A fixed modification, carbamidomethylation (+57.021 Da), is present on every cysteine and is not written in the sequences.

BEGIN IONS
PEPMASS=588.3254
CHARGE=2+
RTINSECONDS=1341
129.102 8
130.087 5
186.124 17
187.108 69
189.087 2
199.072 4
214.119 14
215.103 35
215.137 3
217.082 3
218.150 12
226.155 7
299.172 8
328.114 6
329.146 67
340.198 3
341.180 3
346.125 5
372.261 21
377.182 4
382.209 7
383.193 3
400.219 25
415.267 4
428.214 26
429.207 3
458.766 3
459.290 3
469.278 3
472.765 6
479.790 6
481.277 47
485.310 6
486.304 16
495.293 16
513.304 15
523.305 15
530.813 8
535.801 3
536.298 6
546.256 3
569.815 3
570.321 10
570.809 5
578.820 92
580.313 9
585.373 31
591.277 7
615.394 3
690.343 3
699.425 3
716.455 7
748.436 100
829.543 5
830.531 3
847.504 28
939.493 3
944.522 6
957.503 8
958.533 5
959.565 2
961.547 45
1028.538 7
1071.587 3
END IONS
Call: DVNVYVNPKK
Assignment confidence: 99%
PTMs: none
Matched intensity: 66%
Backbone bonds with an ion: 7 of 9
Observed mass: 1174.636 Da
Peak identities: y1-H2O 129.102; y1-NH3 130.087; int(VN-CO) 186.124; a2 187.108; int(VN) 214.119; b2 215.103; int(PK) 226.155; b3 329.146; int(NPK) 340.198; y3 372.261; int(NVY) 377.182; a4 400.219; b4 428.214; y4-NH3 469.278; y8-NH3 2+ 472.765; y8 2+ 481.277; y4 486.304; y9 2+ 530.813; y5 585.373; b5 591.277; b6 690.343; y6 748.436; y7 847.504; y8-NH3 944.522; y8 961.547

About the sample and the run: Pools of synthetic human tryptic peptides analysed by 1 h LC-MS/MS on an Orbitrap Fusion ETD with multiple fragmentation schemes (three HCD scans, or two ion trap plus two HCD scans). Recorded for this sample: run type: standard. Fragmentation = HCD. The sample consists of synthetic peptides.